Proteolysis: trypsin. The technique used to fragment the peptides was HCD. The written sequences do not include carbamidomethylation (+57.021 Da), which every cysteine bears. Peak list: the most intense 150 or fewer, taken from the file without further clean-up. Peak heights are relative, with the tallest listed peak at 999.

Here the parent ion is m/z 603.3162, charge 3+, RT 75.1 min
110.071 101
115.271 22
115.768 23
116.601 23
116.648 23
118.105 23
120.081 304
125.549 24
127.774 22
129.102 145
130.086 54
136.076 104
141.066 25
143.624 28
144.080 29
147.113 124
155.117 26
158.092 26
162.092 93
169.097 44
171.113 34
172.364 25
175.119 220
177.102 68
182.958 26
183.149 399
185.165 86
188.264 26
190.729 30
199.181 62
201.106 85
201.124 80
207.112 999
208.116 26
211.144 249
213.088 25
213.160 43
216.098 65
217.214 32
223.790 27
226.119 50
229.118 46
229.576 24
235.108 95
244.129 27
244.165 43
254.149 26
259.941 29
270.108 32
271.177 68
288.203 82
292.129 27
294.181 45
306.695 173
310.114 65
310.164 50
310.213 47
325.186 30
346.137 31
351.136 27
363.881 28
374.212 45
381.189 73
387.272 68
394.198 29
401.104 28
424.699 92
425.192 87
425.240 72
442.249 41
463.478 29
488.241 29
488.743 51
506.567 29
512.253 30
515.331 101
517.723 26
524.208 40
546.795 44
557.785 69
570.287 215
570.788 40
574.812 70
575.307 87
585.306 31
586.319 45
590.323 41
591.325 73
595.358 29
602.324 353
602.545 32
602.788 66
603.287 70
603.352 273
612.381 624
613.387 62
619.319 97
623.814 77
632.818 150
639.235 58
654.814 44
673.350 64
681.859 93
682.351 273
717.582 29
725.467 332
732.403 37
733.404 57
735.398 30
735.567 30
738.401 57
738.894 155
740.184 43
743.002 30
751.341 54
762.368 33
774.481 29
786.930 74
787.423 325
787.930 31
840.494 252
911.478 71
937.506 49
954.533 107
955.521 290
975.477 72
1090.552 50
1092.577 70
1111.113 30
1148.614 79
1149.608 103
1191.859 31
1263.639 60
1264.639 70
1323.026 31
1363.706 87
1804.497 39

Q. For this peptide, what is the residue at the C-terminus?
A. The residue is arginine (R).

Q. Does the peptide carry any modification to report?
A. Modified: yes (deamidation on N9).

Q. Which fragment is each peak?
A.
m/z 207.112: a(2)
m/z 612.381: y(5)
m/z 183.149: internal-PL-CO
m/z 725.467: y(6)
m/z 787.423: y(14)^2+
m/z 120.081: immonium F
m/z 955.521: y(8)
m/z 682.351: y(12)^2+
m/z 840.494: y(7)
m/z 211.144: internal-PL
m/z 175.119: y(1)
m/z 306.695: y(5)^2+
m/z 738.894: y(13)^2+
m/z 632.818: y(11)^2+
m/z 1149.608: y(10)
m/z 515.331: y(4)
m/z 110.071: immonium H
m/z 619.319: internal-PLVDGH
m/z 235.108: b(2)
m/z 1363.706: y(12)
m/z 575.307: y(10)^2+
m/z 185.165: internal-LV-CO
m/z 288.203: y(2)
m/z 201.124: internal-DL-CO
m/z 623.814: y(11)-H2O^2+
m/z 425.240: internal-PLVD
m/z 1264.639: y(11)
m/z 1092.577: y(9)
m/z 387.272: y(3)
m/z 271.177: y(2)-NH3
m/z 310.114: internal-DGH
m/z 673.350: y(12)-H2O^2+
m/z 613.387: y(5) isotope
m/z 226.119: internal-PQ
m/z 937.506: y(8)-H2O
m/z 310.213: internal-PLV
m/z 229.118: internal-DL
m/z 546.795: y(9)^2+
m/z 213.160: internal-LV
m/z 787.930: y(14)^2+ isotope
m/z 325.186: internal-PQV
m/z 595.358: y(5)-NH3
m/z 158.092: y(1)-NH3
m/z 208.116: a(2) isotope

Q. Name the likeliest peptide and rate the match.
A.
1. SFPLVDGHN(+0.98)DLPQVLR 0.99

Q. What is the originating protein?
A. Dipeptidase 3 (DPEP3, Q9H4B8), residues 90 to 105.

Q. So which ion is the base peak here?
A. m/z 207.112 is identified as a(2), representing the first 2 residues (SF), charge 1+, minus CO.

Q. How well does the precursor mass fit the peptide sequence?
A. The error is +0.2 ppm relative to the theoretical m/z of 603.3161.

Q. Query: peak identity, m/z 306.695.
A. The peak at m/z 306.695 is assigned to y(5)^2+, which represents the last 5 residues (PQVLR), charge 2+.